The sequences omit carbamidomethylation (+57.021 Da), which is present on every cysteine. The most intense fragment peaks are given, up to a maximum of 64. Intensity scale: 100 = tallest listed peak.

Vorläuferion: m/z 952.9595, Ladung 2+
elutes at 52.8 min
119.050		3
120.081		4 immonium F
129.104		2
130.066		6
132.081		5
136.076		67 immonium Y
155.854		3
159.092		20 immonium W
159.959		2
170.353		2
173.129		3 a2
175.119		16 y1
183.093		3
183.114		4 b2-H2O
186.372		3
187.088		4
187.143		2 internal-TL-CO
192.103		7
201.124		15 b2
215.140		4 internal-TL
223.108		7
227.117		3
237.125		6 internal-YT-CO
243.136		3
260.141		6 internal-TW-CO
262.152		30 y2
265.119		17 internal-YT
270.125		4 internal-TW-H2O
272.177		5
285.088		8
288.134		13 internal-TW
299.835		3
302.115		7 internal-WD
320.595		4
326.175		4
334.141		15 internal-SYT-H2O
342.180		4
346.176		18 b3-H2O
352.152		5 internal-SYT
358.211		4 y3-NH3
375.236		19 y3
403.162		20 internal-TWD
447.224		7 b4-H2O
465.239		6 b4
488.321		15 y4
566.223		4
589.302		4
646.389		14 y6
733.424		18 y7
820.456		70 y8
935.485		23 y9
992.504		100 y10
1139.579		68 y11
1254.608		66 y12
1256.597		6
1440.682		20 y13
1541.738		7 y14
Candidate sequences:
1) LSYTWDFGDSSGTLISR	99%
PTMs: none; Mass error: +4.8 ppm; Intensity explained: 88%; Protein: Melanocyte protein PMEL (PMEL, P40967); Residues: 256-272; Organism: Homo sapiens; Measured neutral mass: 1903.904 Da; Order not shown by the fragments: L1-S2, G12-T13

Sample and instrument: The material is from Homo sapiens. Fragmentation by HCD.